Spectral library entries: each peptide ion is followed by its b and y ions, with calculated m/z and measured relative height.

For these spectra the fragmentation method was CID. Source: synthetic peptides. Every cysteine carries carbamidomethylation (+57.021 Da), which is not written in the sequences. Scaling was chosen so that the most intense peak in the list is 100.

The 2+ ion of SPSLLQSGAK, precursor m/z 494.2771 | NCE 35
Mz 147.113 Int 2 = y1 | Mz 185.092 Int 22 = b2 | Mz 218.150 Int 2 = y2 | Mz 272.124 Int 7 = b3 | Mz 275.171 Int 6 = y3 |
Mz 302.177 Int 3 = y6^2+ | Mz 358.719 Int 1 = y7^2+ | Mz 362.203 Int 20 = y4 | Mz 385.208 Int 16 = b4 | Mz 402.235 Int 21 = y8^2+ |
Mz 450.761 Int 50 = y9^2+ | Mz 498.292 Int 1 = b5 | Mz 603.346 Int 100 = y6 | Mz 626.351 Int 8 = b6 | Mz 713.383 Int 5 = b7 |
Mz 716.430 Int 23 = y7 | Mz 770.404 Int 3 = b8 | Mz 803.462 Int 62 = y8 | Mz 841.441 Int 5 = b9 | Mz 900.515 Int 2 = y9

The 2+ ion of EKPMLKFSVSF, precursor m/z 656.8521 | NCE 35
Mz 253.118 Int 5 = y2 | Mz 258.145 Int 2 = b2 | Mz 355.198 Int 2 = b3 | Mz 439.219 Int 1 = y4 | Mz 481.262 Int 1 = b8^2+ |
Mz 486.238 Int 3 = b4 | Mz 528.283 Int 20 = y9^2+ | Mz 530.797 Int 3 = b9^2+ | Mz 574.313 Int 8 = b10^2+ | Mz 586.287 Int 4 = y5 |
Mz 592.331 Int 8 = y10^2+ | Mz 599.322 Int 4 = b5 | Mz 714.382 Int 9 = y6 | Mz 727.417 Int 2 = b6 | Mz 827.466 Int 5 = y7 |
Mz 958.507 Int 2 = y8 | Mz 961.518 Int 1 = b8 | Mz 1055.559 Int 100 = y9 | Mz 1060.586 Int 5 = b9

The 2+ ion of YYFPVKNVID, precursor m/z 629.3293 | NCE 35
Mz 247.129 Int 10 = y2 | Mz 327.134 Int 45 = b2 | Mz 392.732 Int 1 = y7^2+ | Mz 399.713 Int 2 = b6^2+ | Mz 456.734 Int 3 = b7^2+ |
Mz 466.266 Int 27 = y8^2+ | Mz 474.202 Int 40 = b3 | Mz 506.269 Int 55 = b8^2+ | Mz 562.811 Int 100 = b9^2+ | Mz 571.255 Int 2 = b4 |
Mz 588.335 Int 4 = y5 | Mz 670.324 Int 12 = b5 | Mz 687.404 Int 2 = y6 | Mz 784.456 Int 86 = y7 | Mz 798.419 Int 6 = b6 |
Mz 912.461 Int 5 = b7 | Mz 931.525 Int 43 = y8 | Mz 1011.530 Int 72 = b8 | Mz 1124.614 Int 3 = b9

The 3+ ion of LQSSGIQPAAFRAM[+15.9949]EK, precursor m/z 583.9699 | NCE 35
Mz 242.150 Int 9 = b2 | Mz 329.182 Int 2 = b3 | Mz 518.766 Int 2 = y9^2+ | Mz 639.337 Int 2 = y11^2+ | Mz 667.848 Int 3 = y12^2+ |
Mz 711.364 Int 17 = y13^2+ | Mz 754.880 Int 100 = y14^2+ | Mz 818.909 Int 1 = y15^2+

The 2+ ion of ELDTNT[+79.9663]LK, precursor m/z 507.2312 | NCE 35
Mz 147.113 Int 8 = y1 | Mz 243.134 Int 5 = b2 | Mz 260.197 Int 11 = y2 | Mz 328.654 Int 2 = y5^2+ | Mz 358.161 Int 2 = b3 |
Mz 386.168 Int 36 = y6^2+ | Mz 441.211 Int 100 = y3 | Mz 442.710 Int 16 = y7^2+ | Mz 459.209 Int 32 = b4 | Mz 555.254 Int 58 = y4 |
Mz 656.302 Int 31 = y5 | Mz 754.266 Int 5 = b6 | Mz 771.328 Int 47 = y6 | Mz 867.350 Int 1 = b7

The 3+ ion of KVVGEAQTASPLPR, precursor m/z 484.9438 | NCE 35
Mz 175.119 Int 4 = y1 | Mz 228.171 Int 2 = b2 | Mz 241.658 Int 29 = y4^2+ | Mz 272.172 Int 22 = y2 | Mz 285.174 Int 29 = y5^2+ |
Mz 292.674 Int 1 = b6^2+ | Mz 320.692 Int 5 = y6^2+ | Mz 327.239 Int 7 = b3 | Mz 356.703 Int 9 = b7^2+ | Mz 371.216 Int 6 = y7^2+ |
Mz 384.261 Int 5 = b4 | Mz 385.256 Int 8 = y3 | Mz 407.227 Int 24 = b8^2+ | Mz 435.246 Int 3 = y8^2+ | Mz 442.745 Int 59 = b9^2+ |
Mz 470.764 Int 6 = y9^2+ | Mz 482.309 Int 14 = y4 | Mz 513.303 Int 16 = b5 | Mz 534.788 Int 2 = b11^2+ | Mz 535.285 Int 2 = y10^2+ |
Mz 563.796 Int 3 = y11^2+ | Mz 569.341 Int 100 = y5 | Mz 584.340 Int 12 = b6 | Mz 591.330 Int 5 = b12^2+ | Mz 613.330 Int 5 = y12^2+ |
Mz 640.378 Int 16 = y6 | Mz 662.865 Int 2 = y13^2+ | Mz 712.399 Int 12 = b7 | Mz 741.425 Int 9 = y7 | Mz 813.446 Int 9 = b8 |
Mz 884.484 Int 11 = b9 | Mz 971.516 Int 5 = b10

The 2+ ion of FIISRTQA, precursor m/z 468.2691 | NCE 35
Mz 261.160 Int 45 = b2 | Mz 319.161 Int 3 = y3 | Mz 338.193 Int 7 = y6^2+ | Mz 374.244 Int 9 = b3 | Mz 394.735 Int 2 = y7^2+ |
Mz 423.745 Int 16 = b7^2+ | Mz 475.262 Int 4 = y4 | Mz 562.294 Int 27 = y5 | Mz 617.377 Int 5 = b5 | Mz 675.378 Int 100 = y6 |
Mz 718.425 Int 3 = b6 | Mz 788.462 Int 1 = y7